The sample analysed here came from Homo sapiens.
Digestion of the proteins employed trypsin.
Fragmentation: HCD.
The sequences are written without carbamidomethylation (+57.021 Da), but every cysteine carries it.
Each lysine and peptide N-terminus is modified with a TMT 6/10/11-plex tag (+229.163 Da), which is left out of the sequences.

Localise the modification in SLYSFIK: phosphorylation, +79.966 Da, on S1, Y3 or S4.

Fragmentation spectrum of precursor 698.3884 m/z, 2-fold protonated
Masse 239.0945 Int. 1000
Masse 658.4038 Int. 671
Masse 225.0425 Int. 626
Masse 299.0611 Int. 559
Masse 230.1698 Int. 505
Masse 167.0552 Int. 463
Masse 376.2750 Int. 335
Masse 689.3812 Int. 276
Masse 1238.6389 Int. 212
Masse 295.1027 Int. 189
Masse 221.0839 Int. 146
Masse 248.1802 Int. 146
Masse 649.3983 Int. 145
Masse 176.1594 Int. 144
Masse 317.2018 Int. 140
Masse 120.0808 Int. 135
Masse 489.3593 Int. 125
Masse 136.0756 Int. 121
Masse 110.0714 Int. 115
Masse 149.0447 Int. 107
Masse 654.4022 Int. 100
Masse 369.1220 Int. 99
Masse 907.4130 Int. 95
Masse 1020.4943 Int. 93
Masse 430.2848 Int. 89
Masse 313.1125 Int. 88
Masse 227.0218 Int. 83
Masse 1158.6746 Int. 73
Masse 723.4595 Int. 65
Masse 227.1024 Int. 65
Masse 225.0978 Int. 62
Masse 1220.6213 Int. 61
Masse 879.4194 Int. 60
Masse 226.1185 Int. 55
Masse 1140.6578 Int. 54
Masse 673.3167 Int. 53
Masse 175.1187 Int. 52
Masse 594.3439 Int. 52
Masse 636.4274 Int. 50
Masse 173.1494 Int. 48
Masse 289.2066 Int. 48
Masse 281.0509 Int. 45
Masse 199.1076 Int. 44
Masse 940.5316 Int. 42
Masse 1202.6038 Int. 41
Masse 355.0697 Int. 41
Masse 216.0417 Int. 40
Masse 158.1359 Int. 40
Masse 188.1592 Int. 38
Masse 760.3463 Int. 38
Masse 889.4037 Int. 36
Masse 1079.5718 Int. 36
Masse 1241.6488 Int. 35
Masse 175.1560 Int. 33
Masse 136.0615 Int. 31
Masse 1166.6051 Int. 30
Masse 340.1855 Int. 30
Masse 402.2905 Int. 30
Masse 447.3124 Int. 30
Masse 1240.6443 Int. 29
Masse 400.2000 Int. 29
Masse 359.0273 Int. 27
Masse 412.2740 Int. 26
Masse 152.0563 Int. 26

A fit to b3 at 673.3167 and y4 at 723.4595 is obtained with Y3 and not with S4. Supporting ion data: b1 at 317.2018, b2 at 430.2848 and y6 at 1079.5718. Fit: Y3, not S1. SLY(ph)SFIK, with Y3 as the site.

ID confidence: 0.99
Fragment assignments:
  376.28 y1
  489.36 y2
  636.43 y3
  723.46 y4
  1079.57 y6
  317.20 b1
  430.28 b2
  673.32 b3
  760.35 b4
  907.41 b5
  1020.49 b6
  412.27 b2-H2O
  889.40 b5-H2O
  289.21 a1
  402.29 a2
  879.42 a5
  649.40 precursor-H3PO4^2
  689.38 precursor-H2O^2
  120.08 imm. F
  136.08 imm. Y
  216.04 imm. Y(ph)
  230.17 cleaved tag